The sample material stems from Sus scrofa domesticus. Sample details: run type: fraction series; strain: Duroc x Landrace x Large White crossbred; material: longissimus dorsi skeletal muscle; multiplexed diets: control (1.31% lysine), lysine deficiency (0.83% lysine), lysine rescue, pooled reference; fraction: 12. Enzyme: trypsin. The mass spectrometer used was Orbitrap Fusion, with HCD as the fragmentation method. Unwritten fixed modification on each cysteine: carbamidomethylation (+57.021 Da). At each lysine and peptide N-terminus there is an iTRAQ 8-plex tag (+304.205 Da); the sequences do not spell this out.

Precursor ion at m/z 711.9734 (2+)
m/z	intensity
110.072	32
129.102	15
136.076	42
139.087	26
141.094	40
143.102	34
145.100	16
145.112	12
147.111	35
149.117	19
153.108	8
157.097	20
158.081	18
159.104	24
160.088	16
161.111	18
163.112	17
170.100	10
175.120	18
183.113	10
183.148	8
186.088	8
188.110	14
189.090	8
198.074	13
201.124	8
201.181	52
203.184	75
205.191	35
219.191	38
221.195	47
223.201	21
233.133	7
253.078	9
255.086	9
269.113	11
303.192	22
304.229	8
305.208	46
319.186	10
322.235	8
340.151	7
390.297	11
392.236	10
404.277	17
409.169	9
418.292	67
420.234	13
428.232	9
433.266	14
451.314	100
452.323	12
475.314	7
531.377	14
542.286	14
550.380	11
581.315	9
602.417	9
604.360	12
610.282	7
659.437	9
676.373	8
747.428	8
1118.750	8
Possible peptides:
#1 LLAGLTVK (prob. 0.99)
Calculated monoisotopic mass: 1421.9431 Da | Precursor error: -7.6 ppm | Precursor neutral mass: 1421.932 Da | Stretches of unproven order: L5-T6
Fragment matches:
y1 +K: 451.31
y2 +V: 550.38
b1 +L: 418.29
b2 +L: 531.38
b3 +A: 602.42
b4 +G: 659.44
a1: 390.30
tag ion: 305.21